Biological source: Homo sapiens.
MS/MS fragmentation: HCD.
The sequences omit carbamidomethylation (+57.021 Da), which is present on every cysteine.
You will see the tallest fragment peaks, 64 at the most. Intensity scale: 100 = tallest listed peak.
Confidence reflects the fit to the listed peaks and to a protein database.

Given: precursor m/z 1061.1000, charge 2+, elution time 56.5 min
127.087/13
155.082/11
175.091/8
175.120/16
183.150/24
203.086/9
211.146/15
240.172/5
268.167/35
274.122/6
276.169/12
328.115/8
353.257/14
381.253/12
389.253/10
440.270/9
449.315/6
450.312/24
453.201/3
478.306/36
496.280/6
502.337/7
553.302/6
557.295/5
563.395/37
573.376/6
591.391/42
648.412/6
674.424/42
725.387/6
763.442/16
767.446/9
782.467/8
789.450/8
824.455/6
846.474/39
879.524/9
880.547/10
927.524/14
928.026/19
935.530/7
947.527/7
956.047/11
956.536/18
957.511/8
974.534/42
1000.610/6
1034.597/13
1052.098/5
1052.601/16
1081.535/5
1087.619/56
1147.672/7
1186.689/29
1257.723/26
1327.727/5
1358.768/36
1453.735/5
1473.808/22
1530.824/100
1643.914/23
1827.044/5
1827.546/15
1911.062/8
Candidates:
1) PLGPLLGDTAVIQGDTALITR	90%
Formula: C94H161N25O30 | Theoretical neutral mass: 2120.1841 Da | Share of listed intensity explained: 83% | Backbone bonds with an ion: 18 of 20 | Protein: Putative hydrolase DDAH2 (DDAH2, O95865) | Stretches of unproven order: P1-L2, P4-L5
Peak labels:
127.087/13 <internal GP-CO>
155.082/11 <internal GP>
175.091/8 <unknown>
175.120/16 <y1>
183.150/24 <a2>
203.086/9 <unknown>
211.146/15 <b2>
240.172/5 <a3>
268.167/35 <b3>
274.122/6 <unknown>
276.169/12 <y2>
328.115/8 <unknown>
353.257/14 <unknown>
381.253/12 <internal LGPL>
389.253/10 <y3>
440.270/9 <unknown>
449.315/6 <unknown>
450.312/24 <a5>
453.201/3 <unknown>
478.306/36 <b5>
496.280/6 <internal PLLGD>
502.337/7 <y4>
553.302/6 <unknown>
557.295/5 <unknown>
563.395/37 <a6>
573.376/6 <y5>
591.391/42 <b6>
648.412/6 <b7>
674.424/42 <y6>
725.387/6 <unknown>
763.442/16 <b8>
767.446/9 <unknown>
782.467/8 <unknown>
789.450/8 <y7>
824.455/6 <unknown>
846.474/39 <y8>
879.524/9 <unknown>
880.547/10 <unknown>
927.524/14 <y18(2+)>
928.026/19 <y18(2+) 13C>
935.530/7 <b10>
947.527/7 <y19-NH3(2+)>
956.047/11 <y19(2+)>
956.536/18 <unknown>
957.511/8 <y9-NH3>
974.534/42 <y9>
1000.610/6 <unknown>
1034.597/13 <b11>
1052.098/5 <p-H2O(2+)>
1052.601/16 <p-NH3(2+)>
1081.535/5 <unknown>
1087.619/56 <y10>
1147.672/7 <b12>
1186.689/29 <y11>
1257.723/26 <y12>
1327.727/5 <unknown>
1358.768/36 <y13>
1453.735/5 <unknown>
1473.808/22 <y14>
1530.824/100 <y15>
1643.914/23 <y16>
1827.044/5 <unknown>
1827.546/15 <unknown>
1911.062/8 <y19>